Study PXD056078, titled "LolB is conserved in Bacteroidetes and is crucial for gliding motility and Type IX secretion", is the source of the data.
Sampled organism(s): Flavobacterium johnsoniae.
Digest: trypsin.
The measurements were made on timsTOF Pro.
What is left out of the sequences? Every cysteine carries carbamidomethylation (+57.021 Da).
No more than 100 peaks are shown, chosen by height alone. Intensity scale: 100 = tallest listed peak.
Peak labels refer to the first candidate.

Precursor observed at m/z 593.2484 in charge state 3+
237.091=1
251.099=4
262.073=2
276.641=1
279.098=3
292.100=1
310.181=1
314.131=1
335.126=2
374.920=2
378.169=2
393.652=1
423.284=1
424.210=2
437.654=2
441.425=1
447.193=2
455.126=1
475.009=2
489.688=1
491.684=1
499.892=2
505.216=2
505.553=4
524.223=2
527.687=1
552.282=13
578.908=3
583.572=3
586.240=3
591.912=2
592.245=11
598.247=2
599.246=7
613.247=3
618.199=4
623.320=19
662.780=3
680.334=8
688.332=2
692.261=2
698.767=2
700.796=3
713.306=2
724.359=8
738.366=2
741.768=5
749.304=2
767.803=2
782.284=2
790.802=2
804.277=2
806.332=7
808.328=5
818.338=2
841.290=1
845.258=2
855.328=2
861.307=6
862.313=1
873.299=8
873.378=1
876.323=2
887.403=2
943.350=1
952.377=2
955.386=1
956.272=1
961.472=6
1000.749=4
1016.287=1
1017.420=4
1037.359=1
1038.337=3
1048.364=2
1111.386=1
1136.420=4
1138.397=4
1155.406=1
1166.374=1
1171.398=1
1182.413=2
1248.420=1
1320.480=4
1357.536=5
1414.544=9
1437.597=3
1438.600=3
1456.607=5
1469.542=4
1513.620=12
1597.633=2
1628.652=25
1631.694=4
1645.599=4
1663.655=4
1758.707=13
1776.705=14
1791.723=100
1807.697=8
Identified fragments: 623.320 (y6), 552.282 (y5), 724.359 (y7), 873.299 (b7-H2O), 251.099 (a2), 618.199 (b5), 279.098 (b2), 700.796 (y12 2+), 447.193 (b4-H2O), 1597.633 (y14-NH3), 804.277 (b6), 378.169 (b3), 276.641 (y5 2+), 1155.406 (b9), 310.181 (y2)
Ranked matches:
  YDVSEWSYTAAGNYK with an aluminium ion in place of three protons (+23.958 Da) (unlocalised): 90%